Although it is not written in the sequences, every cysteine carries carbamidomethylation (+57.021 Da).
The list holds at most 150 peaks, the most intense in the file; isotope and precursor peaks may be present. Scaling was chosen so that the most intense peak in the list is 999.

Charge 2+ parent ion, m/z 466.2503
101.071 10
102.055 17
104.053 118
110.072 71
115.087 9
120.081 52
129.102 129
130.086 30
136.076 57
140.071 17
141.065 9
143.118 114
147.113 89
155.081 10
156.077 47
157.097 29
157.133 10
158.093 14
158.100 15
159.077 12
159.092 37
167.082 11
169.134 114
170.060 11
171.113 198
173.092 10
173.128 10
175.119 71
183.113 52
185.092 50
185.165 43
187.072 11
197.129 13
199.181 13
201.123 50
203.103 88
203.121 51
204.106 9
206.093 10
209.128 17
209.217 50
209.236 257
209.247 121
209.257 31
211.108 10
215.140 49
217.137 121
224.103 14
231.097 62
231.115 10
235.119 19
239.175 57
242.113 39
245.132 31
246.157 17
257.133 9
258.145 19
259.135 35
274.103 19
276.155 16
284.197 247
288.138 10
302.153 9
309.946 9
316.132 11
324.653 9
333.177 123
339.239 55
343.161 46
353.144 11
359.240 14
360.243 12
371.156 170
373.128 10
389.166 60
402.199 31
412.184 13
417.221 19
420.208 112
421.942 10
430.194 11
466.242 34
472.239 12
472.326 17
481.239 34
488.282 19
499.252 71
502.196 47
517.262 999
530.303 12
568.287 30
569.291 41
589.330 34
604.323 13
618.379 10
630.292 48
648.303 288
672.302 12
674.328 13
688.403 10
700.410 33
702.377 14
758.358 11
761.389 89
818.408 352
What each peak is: 147.113 -> y1 +K; 276.155 -> y2 +E; 333.177 -> y3 +G; 420.208 -> y4 +S; 517.262 -> y5 +P; 259.135 -> y5 2+; 648.303 -> y6 +M; 324.653 -> y6 2+; 761.389 -> y7 +L; 818.408 -> y8 +G; 171.113 -> b2 +LG; 284.197 -> b3 +L; 129.102 -> y1-H2O; 130.086 -> y1-NH3; 258.145 -> y2-H2O; 402.199 -> y4-H2O; 499.252 -> y5-H2O; 630.292 -> y6-H2O; 143.118 -> a2; 157.097 -> int(PS-CO); 159.077 -> int(GE-CO); 167.082 -> int(PS-H2O); 185.092 -> int(PS); 187.072 -> int(GE); 217.137 -> int(LM-CO); 224.103 -> int(PSG-H2O); 242.113 -> int(PSG); 245.132 -> int(LM); 274.103 -> int(SGE); 302.153 -> int(GLM); 316.132 -> int(MPS); 371.156 -> int(PSGE); 102.055 -> imm E; 104.053 -> imm M
Putative peptide: LGLMPSGEK
Confidence: 0.99
Alternative assignments: n/a
Modifications: none
Elemental formula: C40H70N10O13S
Error: +1.7 ppm
Intensity explained: 62%
Bonds covered: 8 of 8
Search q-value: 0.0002
From protein: Calmodulin (A0A1I8J5Z2)
Species: Macrostomum lignano
Observed mass: 930.486 Da
Residues whose order the peaks leave open: none

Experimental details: Species sampled: Macrostomum lignano. Recorded for this sample: strain: DV1; material: tail tissue; extract: deglycosylated. Protein digestion was performed with trypsin. The instrument in this experiment was Q Exactive; ions were fragmented by HCD.